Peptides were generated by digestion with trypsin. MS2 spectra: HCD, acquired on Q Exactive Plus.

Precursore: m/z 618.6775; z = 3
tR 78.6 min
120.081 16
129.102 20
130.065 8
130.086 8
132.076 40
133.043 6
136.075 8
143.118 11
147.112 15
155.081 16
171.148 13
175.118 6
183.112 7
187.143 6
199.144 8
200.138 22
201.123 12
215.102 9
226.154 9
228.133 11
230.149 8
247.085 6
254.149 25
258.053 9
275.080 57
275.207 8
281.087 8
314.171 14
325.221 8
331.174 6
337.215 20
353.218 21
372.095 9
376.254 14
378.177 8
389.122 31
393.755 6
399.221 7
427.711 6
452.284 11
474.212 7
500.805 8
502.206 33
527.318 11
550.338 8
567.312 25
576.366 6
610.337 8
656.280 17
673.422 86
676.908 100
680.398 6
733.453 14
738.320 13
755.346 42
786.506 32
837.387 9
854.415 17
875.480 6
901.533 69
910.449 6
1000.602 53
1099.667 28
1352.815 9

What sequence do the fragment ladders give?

Given a precursor m/z of 618.6775 and a charge of 3+, the neutral mass equals 1853.011 Da.

y series, reading in from the C-terminus, initial value water plus a proton (19.018):
y1 147.112: +128.094 = K
y2 275.207: +128.095 = K
y3 376.254: +101.047 = T
y5 576.366: +200.112 = tentatively L/I + S, or T + V, order unknown
y6 673.422: +97.056 = P
y7 786.506: +113.084 = L/I
y8 901.533: +115.027 = D
y9 1000.602: +99.069 = V
y10 1099.667: +99.065 = V
y ion 1352.815: +253.148 = tentatively P + R, order unknown
Taking the last y ion from MH+ leaves 501.20 = a gap of unknown composition

b series, read from the N-terminus, beginning at a proton (1.007):
b2 275.080: +274.073 = tentatively C(+57.02) + N, order unknown
b3 389.122: +114.042 = N
b4 502.206: +113.084 = L/I
b6 656.280: +154.074 = tentatively G + P, order unknown
b7 755.346: +99.066 = V
b8 854.415: +99.069 = V

From these steps alone: [274.073]NL[154.074]VVVDLP[200.112]TKK. L is written for L/I.

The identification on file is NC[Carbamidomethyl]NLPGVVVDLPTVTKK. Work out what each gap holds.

The gap of 274.073 is NC[Carbamidomethyl], calculated 274.074.
The gap of 154.074 is PG, calculated 154.074.
The gap of 200.112 is TV, calculated 200.116.
Total: 1853.008 Da calculated, 1853.011 Da from the precursor.

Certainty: 0.99
Marked peaks: 147.112 [y1+], 275.207 [y2+], 376.254 [y3+], 576.366 [y5+], 673.422 [y6+], 337.215 [y6++], 786.506 [y7+], 393.755 [y7++], 901.533 [y8+], 1000.602 [y9+], 500.805 [y9++], 1099.667 [y10+], 550.338 [y10++], 1352.815 [y13+], 676.908 [y13++], 733.453 [y14++], 527.318 [y15+++], 275.080 [b2+], 389.122 [b3+], 502.206 [b4+], 656.280 [b6+], 755.346 [b7+], 854.415 [b8+], 129.102 [y1-H2O+], 130.086 [y1-NH3+], 258.053 [b2-NH3+], 372.095 [b3-NH3+], 738.320 [b7-NH3+], 837.387 [b8-NH3+], 247.085 [a2+], 474.212 [a4+], 155.081 [int PG], 171.148 [int VV-CO], 183.112 [int TV-H2O], 199.144 [int VV], 200.138 [int NL-CO], 201.123 [int TV], 215.102 [int VD], 228.133 [int NL], 230.149 [int TK], 254.149 [int PGV], 314.171 [int VVD], 353.218 [int PGVV], 399.221 [int PTVT], 452.284 [int PGVVV], 567.312 [int PGVVVD], 133.043 [imm. C(cam)]